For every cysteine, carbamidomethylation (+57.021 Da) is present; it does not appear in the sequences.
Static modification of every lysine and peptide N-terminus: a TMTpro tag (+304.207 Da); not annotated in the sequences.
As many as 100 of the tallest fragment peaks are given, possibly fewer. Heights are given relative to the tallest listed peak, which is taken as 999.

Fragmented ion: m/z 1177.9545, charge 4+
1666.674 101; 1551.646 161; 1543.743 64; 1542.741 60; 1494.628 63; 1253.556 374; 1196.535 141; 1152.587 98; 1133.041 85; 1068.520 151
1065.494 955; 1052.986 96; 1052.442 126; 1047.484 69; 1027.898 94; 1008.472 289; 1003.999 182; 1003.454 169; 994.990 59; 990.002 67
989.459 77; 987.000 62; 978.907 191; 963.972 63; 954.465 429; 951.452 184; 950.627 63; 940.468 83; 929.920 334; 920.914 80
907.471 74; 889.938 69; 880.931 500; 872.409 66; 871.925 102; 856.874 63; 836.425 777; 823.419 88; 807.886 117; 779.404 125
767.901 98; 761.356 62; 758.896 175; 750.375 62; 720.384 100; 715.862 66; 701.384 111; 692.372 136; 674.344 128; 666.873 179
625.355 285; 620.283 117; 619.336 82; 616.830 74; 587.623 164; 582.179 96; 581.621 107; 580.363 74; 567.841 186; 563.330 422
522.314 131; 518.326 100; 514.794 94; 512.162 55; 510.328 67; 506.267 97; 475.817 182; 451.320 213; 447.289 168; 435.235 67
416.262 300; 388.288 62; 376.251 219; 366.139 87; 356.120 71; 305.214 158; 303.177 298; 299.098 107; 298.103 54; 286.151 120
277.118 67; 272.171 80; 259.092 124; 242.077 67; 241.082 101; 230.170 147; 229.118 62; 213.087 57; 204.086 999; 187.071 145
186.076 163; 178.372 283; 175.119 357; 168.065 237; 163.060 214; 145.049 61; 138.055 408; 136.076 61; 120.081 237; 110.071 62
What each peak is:
  120.081 imm(F)
  175.119 y_1
  187.071 int. GE
  229.118 int. VE
  241.082 int. EE-H2O
  259.092 int. EE
  277.118 int. EF
  286.151 y_2-NH3
  303.177 y_2
  305.214 whole tag
  376.251 b_1
  416.262 y_3
  447.289 b_2
  475.817 b_4++
  510.328 b_5-H3PO4++
  518.326 b_3
  563.330 y_4
  567.841 b_6-H3PO4++
  616.830 b_6++
  625.355 b_7-H3PO4++
  674.344 b_7++
  692.372 y_5
  715.862 b_8-H3PO4++
  779.404 y_6
  836.425 y_7
  856.874 b_10-H3PO4++
  950.627 b_4
  951.452 y_8
  978.907 b_12-H3PO4++
  1008.472 y_9
  1027.898 b_12++
  1047.484 y_10-H2O
  1052.442 b_13-H3PO4++
  1065.494 y_10
  1196.535 y_11
  1253.556 y_12
  1494.628 y_15-H3PO4
  1551.646 y_16-H3PO4
  1666.674 y_17-H3PO4
Candidates: {"AAAKS(ph)DDT(ph)S(ph)DEDFVEEAGEEDGGS(ph)DGMGGDGSEFLQR": "99%"}
PTMs: phosphorylation on S5, phosphorylation on T8, phosphorylation on S9 and phosphorylation on S24; Elemental formula: C167[13C]14H280N44[15N]4O88P4S; Theoretical neutral mass: 4707.7933 Da; Matched intensity: 48%; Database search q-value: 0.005; Precursor neutral mass: 4707.789 Da

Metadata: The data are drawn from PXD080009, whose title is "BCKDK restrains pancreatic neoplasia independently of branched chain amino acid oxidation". Sample organism: Mus musculus. Recorded for this sample: material: pancreas tissue; extract: phosphopeptide enrichment (Fe-NTA). Enzyme used for proteolysis: trypsin. Tandem mass spectra were obtained on Orbitrap Fusion Lumos by means of HCD fragmentation.